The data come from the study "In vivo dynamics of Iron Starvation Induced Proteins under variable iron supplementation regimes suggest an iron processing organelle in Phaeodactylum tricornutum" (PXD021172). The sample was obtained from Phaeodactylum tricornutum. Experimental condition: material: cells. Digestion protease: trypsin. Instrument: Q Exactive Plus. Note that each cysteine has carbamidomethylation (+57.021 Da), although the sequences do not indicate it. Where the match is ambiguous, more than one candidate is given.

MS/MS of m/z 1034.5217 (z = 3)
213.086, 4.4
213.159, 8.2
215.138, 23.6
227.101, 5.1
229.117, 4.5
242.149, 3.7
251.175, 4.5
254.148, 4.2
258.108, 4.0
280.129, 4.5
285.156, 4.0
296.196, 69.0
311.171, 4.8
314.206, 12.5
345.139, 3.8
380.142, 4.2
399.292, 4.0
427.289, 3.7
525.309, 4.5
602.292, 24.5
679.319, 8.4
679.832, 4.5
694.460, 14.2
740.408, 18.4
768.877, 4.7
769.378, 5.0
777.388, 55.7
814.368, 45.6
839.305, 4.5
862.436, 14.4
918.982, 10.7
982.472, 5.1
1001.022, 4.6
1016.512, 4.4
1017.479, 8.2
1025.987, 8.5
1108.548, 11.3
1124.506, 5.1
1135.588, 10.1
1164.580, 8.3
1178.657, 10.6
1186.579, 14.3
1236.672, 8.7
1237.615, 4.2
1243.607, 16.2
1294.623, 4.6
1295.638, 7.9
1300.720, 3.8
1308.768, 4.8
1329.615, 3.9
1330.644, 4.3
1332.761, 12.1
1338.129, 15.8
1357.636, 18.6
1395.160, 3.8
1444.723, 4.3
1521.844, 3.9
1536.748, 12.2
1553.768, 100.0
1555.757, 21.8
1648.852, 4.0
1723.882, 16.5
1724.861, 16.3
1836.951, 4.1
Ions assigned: 602.292 (y4); 814.368 (y6); 1186.579 (y9); 1243.607 (y10); 1357.636 (y11); 679.319 (y11++); 1553.768 (y13); 777.388 (y13++); 1723.882 (y15); 862.436 (y15++); 1836.951 (y16); 918.982 (y16++); 1108.548 (y19++); 1294.623 (y22++); 1338.129 (y23++); 215.138 (b2); 314.206 (b3); 427.289 (b4); 1536.748 (y13-NH3); 768.877 (y13-NH3++); 1648.852 (y14-H2O); 1329.615 (y23-NH3++); 296.196 (b3-H2O); 1135.588 (b21-H2O++); 399.292 (a4); 213.086 (internal PD); 213.159 (internal VL); 258.108 (internal EQ); 311.171 (internal PVN); 345.139 (internal EQS); 380.142 (internal SEY); 769.378 (y13-NH3++ iso1)
Sequence: LTVLSDEQSEYIGIPVNGPFKPDTYRY - 0.99
Mods: none; Intensity explained: 70%; Bonds covered: 13 of 26; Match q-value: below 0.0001; Protein's organism: Phaeodactylum tricornutum; Residues the ladder does not order: L1-T2, D6-Q8, S9-Y11, G13-I14, P15-V16, P19-K21, P22-D23, T24-Y27